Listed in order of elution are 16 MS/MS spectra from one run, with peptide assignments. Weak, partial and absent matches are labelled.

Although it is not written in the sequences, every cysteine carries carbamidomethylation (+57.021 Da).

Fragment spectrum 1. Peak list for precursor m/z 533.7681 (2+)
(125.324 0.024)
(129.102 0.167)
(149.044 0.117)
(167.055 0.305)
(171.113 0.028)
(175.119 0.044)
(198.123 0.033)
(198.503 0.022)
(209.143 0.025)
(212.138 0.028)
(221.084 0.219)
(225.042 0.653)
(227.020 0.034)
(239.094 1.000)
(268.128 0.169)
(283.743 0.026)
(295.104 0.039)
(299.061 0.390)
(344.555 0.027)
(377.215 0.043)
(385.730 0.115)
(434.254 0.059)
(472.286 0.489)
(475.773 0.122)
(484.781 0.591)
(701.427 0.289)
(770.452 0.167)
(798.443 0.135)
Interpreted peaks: a2 (171.113), y1 (175.119), b3-H3PO4 (268.128), y7-H3PO4++ (385.730), y8-H3PO4++ (434.254), y4 (472.286), p-H3PO4++ (484.781), y6 (701.427), y7-H3PO4 (770.452)
Putative peptide: TPS(+79.97)TKPTVR
Conf.: 95%
Precursor error: -0.3 ppm
Backbone bonds with an ion: 3 of 8

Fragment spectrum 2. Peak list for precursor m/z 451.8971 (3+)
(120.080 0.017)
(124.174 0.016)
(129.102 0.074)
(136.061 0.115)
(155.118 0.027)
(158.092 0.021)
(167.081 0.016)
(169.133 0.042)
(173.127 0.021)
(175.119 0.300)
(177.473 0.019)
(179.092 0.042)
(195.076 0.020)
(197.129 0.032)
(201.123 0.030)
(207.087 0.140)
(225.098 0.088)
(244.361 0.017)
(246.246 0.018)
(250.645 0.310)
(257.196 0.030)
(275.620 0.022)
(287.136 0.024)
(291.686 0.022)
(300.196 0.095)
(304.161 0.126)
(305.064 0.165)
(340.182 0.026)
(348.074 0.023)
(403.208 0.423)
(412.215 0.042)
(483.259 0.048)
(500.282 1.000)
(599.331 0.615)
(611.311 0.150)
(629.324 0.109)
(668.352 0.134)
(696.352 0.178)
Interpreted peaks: b2++ (129.102), y1-NH3 (158.092), int. PV-CO (169.133), y1 (175.119), int. PV (197.129), y4++ (250.645), b2 (257.196), y2-NH3 (287.136), y2 (304.161), y4-NH3 (483.259), y4 (500.282), y5-H2O (611.311), y5 (629.324)
Putative peptide: KKSTS(+79.97)LEPVER
Conf.: 35%
Lower-ranked matches: KKS(+79.97)TSLEPVER 35%; KKST(+79.97)SLEPVER 25%
The fragments leave the site open.

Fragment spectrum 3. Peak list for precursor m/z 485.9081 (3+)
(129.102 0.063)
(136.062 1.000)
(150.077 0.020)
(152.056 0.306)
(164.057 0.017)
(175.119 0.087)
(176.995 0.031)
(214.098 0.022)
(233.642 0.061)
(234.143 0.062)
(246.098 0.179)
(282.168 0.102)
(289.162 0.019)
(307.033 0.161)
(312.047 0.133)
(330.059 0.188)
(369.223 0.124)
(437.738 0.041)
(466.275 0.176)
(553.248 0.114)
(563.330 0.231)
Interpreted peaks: y1 (175.119), y4++ (233.642), y5++ (282.168), y3 (369.223), y4 (466.275), y5 (563.330)
Putative peptide: RSSQGPT(+79.97)VPPPPR
Conf.: 45%
Lower-ranked matches: RSS(+79.97)QGPTVPPPPR 20%; RS(+79.97)SQGPTVPPPPR 20%
The fragments leave the site open.

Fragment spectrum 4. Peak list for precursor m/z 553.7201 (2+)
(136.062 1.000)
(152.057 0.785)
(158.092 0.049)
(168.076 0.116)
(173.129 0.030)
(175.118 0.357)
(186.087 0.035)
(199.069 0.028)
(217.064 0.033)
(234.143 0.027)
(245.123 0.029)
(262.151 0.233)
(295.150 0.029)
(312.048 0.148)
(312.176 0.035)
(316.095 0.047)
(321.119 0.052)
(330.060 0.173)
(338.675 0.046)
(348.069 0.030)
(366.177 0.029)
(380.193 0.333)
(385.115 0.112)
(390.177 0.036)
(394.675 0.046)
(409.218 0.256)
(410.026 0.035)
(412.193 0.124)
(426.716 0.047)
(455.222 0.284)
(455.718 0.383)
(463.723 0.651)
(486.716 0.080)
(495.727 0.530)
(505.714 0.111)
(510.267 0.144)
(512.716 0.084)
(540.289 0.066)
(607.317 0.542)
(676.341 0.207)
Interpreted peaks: a2 (158.092), b2-H2O (168.076), y1 (175.118), b2 (186.087), y2-NH3 (245.123), y2 (262.151), b3-NH3 (316.095), y6-H3PO4++ (338.675), y3 (409.218), y7-H3PO4++ (412.193), y4 (510.267), y5 (607.317), y6-H3PO4 (676.341)
Putative peptide: QGM(+15.99)S(+79.97)PTFSR
Conf.: 99%
Precursor error: -0.6 ppm
Backbone bonds with an ion: 6 of 8

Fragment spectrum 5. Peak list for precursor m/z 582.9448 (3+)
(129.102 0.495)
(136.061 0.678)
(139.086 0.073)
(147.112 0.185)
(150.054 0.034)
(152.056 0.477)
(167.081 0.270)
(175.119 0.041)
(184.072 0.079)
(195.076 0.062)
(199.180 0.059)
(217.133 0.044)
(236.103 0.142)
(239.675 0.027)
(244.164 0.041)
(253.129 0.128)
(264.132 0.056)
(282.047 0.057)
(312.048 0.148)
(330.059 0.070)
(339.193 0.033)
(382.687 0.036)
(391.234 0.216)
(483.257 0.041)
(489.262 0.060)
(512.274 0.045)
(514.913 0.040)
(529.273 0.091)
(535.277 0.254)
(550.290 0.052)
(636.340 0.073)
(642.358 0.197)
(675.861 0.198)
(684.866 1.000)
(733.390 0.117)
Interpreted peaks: y1-H2O (129.102), y1 (147.112), b2-H3PO4 (184.072), b2 (282.047), y3 (391.234), y13+++ (489.262), y9++ (529.273), p-H3PO4+++ (550.290), y11++ (636.340), y12-H2O++ (675.861), y12++ (684.866), y13++ (733.390)
Putative peptide: NS(+79.97)PPTLEGQHSKPFK
Conf.: 90%
Precursor error: -0.7 ppm
Backbone bonds with an ion: 6 of 14

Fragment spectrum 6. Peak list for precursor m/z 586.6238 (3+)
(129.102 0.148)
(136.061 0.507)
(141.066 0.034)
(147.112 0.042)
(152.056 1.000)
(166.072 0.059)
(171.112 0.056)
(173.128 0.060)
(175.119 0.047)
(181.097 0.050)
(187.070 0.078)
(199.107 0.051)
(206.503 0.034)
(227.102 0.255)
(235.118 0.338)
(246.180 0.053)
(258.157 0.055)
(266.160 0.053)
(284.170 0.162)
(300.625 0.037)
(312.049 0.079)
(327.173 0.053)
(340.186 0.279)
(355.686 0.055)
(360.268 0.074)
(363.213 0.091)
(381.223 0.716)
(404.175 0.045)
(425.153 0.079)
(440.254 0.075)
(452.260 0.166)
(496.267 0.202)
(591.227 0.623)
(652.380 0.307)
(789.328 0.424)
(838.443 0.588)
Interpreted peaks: y1-H2O (129.102), y1 (147.112), int. LG (171.112), int. PT-H2O (181.097), int. GE (187.070), int. PT (199.107), int. PH (235.118), b2 (258.157), y2-H2O (266.160), y2 (284.170), b3-H3PO4 (327.173), y3-H2O (363.213), y3 (381.223), b7++ (404.175), b3 (425.153), y4 (452.260), b5-H2O (591.227), y6 (652.380), b7-H2O (789.328), y8 (838.443)
Putative peptide: TRS(+79.97)PSPTLGESLAPHK
Conf.: 90%
Lower-ranked matches: TRSPS(+79.97)PTLGESLAPHK 5%
The fragments leave the site open.
Precursor error: -0.8 ppm
Backbone bonds with an ion: 9 of 15

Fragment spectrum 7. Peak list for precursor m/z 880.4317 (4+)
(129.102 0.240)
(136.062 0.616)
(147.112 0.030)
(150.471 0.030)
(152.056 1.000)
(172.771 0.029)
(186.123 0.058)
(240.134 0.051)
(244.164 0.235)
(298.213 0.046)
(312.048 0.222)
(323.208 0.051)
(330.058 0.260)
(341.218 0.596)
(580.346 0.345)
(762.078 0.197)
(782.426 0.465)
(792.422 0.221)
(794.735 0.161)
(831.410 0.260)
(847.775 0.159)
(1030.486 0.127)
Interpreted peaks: y1-H2O (129.102), y1 (147.112), b3-H2O (240.134), y2 (244.164), y3-H2O (323.208), y3 (341.218), y6 (580.346), y8 (792.422), b10 (1030.486)
Putative peptide: GSIDREDGSLQGPIGNQHIY(+79.97)QPVGKPDPAAPPK
Conf.: 40%
Lower-ranked matches: GS(+79.97)IDREDGSLQGPIGNQHIYQPVGKPDPAAPPK 10%; GSIDREDGS(+79.97)LQGPIGNQHIYQPVGKPDPAAPPK 10%
The fragments leave the site open.

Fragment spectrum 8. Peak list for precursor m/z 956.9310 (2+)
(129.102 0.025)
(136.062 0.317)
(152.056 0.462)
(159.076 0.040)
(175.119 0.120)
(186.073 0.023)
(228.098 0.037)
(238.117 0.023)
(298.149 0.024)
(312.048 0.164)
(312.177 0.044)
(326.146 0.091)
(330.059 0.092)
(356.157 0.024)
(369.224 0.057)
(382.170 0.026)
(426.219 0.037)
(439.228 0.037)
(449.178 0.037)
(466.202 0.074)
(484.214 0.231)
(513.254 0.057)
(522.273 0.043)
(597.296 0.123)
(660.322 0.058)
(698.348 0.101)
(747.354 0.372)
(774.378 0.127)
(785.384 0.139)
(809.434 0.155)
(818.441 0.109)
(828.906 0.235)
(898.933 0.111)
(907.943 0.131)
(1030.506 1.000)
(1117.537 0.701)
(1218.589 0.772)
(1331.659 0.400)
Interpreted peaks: b2 (159.076), y1 (175.119), b3-H3PO4 (228.098), y2 (312.177), b4-H3PO4 (356.157), y3 (426.219), b6-H3PO4 (484.214), y4 (513.254), b7-H3PO4 (597.296), y5 (660.322), b8-H3PO4 (698.348), y6 (747.354), b9-H3PO4 (785.384), y16-H3PO4++ (828.906), p-H3PO4++ (907.943), y9 (1030.506), y10 (1117.537), y11 (1218.589), y12 (1331.659)
Putative peptide: SAS(+79.97)QGALTSPSVSFSNHR
Conf.: 98%
Precursor error: -0.1 ppm
Backbone bonds with an ion: 11 of 17

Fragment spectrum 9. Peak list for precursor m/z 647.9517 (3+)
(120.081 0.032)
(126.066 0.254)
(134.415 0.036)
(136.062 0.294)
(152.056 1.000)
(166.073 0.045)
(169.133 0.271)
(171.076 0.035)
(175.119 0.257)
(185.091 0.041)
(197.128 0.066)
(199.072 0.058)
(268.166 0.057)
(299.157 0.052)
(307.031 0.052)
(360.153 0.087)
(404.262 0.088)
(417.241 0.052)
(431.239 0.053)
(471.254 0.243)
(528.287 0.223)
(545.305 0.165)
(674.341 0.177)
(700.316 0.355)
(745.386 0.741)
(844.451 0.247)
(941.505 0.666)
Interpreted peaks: int. PV-CO (169.133), y1 (175.119), b2 (185.091), int. PV (197.128), int. PVA (268.166), y3 (417.241), y8++ (471.254), y4-NH3 (528.287), y4 (545.305), y5 (674.341), y6 (745.386), y7 (844.451), y8 (941.505)
Putative peptide: SPS(+79.97)DSSTASTPVAEQIER
Conf.: 20%
Lower-ranked matches: SPSDS(+79.97)STASTPVAEQIER 15%; SPSDSS(+79.97)TASTPVAEQIER 15%; SPSDSST(+79.97)ASTPVAEQIER 10%
The fragments leave the site open.

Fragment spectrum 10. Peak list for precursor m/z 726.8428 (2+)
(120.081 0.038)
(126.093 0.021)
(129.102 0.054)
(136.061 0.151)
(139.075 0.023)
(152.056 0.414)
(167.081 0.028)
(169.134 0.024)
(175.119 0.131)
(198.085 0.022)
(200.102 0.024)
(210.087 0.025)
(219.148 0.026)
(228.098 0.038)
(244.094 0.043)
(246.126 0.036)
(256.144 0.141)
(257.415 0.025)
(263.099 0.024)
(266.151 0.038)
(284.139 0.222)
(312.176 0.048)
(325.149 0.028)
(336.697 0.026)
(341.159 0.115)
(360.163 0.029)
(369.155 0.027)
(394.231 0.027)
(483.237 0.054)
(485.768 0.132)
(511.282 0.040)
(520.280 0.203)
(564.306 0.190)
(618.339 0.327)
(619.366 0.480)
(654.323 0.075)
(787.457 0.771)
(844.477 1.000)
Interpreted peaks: y1 (175.119), b3-H3PO4 (228.098), int. PW-CO (256.144), int. PAP (266.151), int. PW (284.139), y2 (312.176), b4-H3PO4 (325.149), int. PWG (341.159), y7++ (394.231), y10++ (564.306), y5 (619.366), y7 (787.457), y8 (844.477)
Putative peptide: GST(+79.97)PWGPAPPLHR
Conf.: 85%
Lower-ranked matches: GS(+79.97)TPWGPAPPLHR 15%
The fragments leave the site open.
Precursor error: -0.0 ppm
Backbone bonds with an ion: 6 of 12

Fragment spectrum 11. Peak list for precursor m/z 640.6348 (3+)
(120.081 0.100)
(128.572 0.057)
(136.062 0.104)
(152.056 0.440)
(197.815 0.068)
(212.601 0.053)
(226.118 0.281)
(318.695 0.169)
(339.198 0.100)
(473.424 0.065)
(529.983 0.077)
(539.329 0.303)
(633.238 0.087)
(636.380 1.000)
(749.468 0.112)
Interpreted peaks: immonium F (120.081), int. PQ (226.118), y6++ (318.695), y5 (539.329), y6 (636.380), y7 (749.468)
Putative peptide: S(+79.97)QSFSEAEPQLPPAPVR
Conf.: 35%
Lower-ranked matches: SQS(+79.97)FSEAEPQLPPAPVR 15%; SQSFS(+79.97)EAEPQLPPAPVR 10%
The fragments leave the site open.

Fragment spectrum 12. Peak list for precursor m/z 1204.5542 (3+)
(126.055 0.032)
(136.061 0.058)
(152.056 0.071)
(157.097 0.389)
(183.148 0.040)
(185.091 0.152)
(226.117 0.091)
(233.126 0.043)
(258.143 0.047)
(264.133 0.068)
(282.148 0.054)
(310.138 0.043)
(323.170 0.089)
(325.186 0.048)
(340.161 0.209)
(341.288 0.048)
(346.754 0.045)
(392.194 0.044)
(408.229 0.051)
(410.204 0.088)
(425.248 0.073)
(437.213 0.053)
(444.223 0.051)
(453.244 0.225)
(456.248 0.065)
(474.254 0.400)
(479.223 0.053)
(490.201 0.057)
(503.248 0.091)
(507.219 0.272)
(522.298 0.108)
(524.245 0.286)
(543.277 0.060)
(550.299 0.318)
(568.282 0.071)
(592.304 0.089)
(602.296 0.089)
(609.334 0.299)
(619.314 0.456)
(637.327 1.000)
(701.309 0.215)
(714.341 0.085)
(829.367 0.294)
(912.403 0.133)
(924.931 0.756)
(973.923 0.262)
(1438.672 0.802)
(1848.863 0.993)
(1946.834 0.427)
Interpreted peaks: a2 (157.097), b2 (185.091), int. PQ (226.117), y2-H2O (258.143), b3-H2O (264.133), int. PPQ (323.170), int. NIP (325.186), int. PQN (340.161), b4-H2O (392.194), b4 (410.204), int. PPQN (437.213), int. PQNI (453.244), y4-H2O (456.248), y4 (474.254), int. PYLE (503.248), b5-NH3 (507.219), b5 (524.245), y5-H3PO4 (543.277), int. PPQNI (550.299), a6 (609.334), b6-H2O (619.314), b6 (637.327), int. PNPYLE (714.341), y17-H3PO4++ (924.931), y17++ (973.923), y17-H3PO4 (1848.863), y17 (1946.834)
Putative peptide: SPPQNIPNPYLEDTVPINVCGGHSQQQS(+79.97)PTEK
Conf.: 90%
Precursor error: +0.2 ppm
Backbone bonds with an ion: 6 of 31

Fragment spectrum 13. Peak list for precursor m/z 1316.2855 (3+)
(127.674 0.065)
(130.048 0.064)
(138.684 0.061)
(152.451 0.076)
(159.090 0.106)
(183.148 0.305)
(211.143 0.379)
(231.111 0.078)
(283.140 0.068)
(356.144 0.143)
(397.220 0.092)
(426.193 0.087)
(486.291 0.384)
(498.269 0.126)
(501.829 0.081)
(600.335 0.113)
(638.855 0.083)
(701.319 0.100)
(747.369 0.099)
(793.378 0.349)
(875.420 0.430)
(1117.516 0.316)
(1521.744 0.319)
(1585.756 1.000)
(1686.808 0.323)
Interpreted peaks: immonium W (159.090), int. PL-CO (183.148), int. PL (211.143), int. PEE (356.144), int. PLW (397.220), y4 (486.291), int. PLWT (498.269), y5 (600.335), y6 (747.369), y14++ (793.378), y8 (875.420), y10 (1117.516), y14-CH4SO (1521.744), y14 (1585.756), y15 (1686.808)
Putative peptide: SAGQENLETLKS(+79.97)PETQAPLWTPEEINQGAM(+15.99)NPLEK
Conf.: 40%
Lower-ranked matches: S(+79.97)AGQENLETLKSPETQAPLWTPEEINQGAM(+15.99)NPLEK 10%; SAGQENLETLKSPET(+79.97)QAPLWTPEEINQGAM(+15.99)NPLEK 5%; SAGQENLET(+79.97)LKSPETQAPLWTPEEINQGAM(+15.99)NPLEK 5%
The fragments leave the site open.

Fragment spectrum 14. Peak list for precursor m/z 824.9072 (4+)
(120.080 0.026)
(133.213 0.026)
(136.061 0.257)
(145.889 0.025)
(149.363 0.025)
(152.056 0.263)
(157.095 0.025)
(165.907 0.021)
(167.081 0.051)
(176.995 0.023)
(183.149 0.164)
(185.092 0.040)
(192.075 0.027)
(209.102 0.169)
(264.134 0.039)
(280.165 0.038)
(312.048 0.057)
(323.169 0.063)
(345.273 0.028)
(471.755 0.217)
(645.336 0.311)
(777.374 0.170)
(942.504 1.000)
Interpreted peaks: immonium F (120.080), int. PS-CO (157.095), int. PS-H2O (167.081), int. PS (185.092), b2 (209.102), y5++ (323.169), y8++ (471.755), y5 (645.336), b14++ (777.374), y8 (942.504)
Putative peptide: AHLESLVASRPS(+79.97)PQPLAET(+79.97)PIPSLPEFPR
Conf.: 30%
Lower-ranked matches: AHLES(+79.97)LVASRPSPQPLAET(+79.97)PIPSLPEFPR 15%; AHLESLVAS(+79.97)RPSPQPLAET(+79.97)PIPSLPEFPR 5%
The fragments leave the site open.

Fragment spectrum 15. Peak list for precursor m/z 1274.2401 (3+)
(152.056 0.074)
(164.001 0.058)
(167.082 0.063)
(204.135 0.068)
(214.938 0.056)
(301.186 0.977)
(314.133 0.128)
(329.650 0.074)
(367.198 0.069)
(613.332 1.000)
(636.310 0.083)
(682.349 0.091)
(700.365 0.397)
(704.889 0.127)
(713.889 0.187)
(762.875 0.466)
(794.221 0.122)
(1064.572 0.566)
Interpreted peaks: y2 (204.135), y3 (301.186), y7 (613.332), y8-H2O (682.349), y8 (700.365), y16-H3PO4++ (713.889), y16++ (762.875), y12 (1064.572)
Putative peptide: AMVADNSLYDPES(+79.97)PVTPSTPGSPPVS(+79.97)PGPLSPGGTPGK
Conf.: 20%
Lower-ranked matches: AMVADNSLYDPESPVT(+79.97)PSTPGSPPVS(+79.97)PGPLSPGGTPGK 10%; AMVADNSLYDPESPVTPST(+79.97)PGSPPVS(+79.97)PGPLSPGGTPGK 10%; AMVADNS(+79.97)LYDPESPVTPSTPGSPPVS(+79.97)PGPLSPGGTPGK 5%
The fragments leave the site open.

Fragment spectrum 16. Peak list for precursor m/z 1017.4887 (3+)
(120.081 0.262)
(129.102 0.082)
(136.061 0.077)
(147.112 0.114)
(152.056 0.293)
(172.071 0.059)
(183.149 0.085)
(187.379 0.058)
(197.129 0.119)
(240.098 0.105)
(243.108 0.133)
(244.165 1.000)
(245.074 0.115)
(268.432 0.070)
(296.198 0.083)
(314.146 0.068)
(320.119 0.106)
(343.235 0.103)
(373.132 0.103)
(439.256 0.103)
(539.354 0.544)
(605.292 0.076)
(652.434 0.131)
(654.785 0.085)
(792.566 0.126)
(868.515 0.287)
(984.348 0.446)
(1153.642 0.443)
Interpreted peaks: immonium F (120.081), y1-H2O (129.102), y1 (147.112), b2 (172.071), int. PV (197.129), b3 (243.108), y2 (244.165), int. DE (245.074), int. PVV (296.198), b4 (314.146), y3 (343.235), int. DEQ (373.132), int. DPLL (439.256), y5 (539.354), y6 (652.434), y8 (868.515), b10 (984.348), y11 (1153.642)
Putative peptide: NGAAGPHS(+79.97)PDPLLDEQAFGDLTDLPVVPK
Conf.: 90%
Precursor error: +0.3 ppm
Backbone bonds with an ion: 11 of 28

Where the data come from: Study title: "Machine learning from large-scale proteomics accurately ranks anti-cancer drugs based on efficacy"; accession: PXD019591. The origin of the sample is Homo sapiens. Sample conditions: material: cancer cell line. Peptides were produced with trypsin as the protease. The instrument in this experiment was Q Exactive Plus.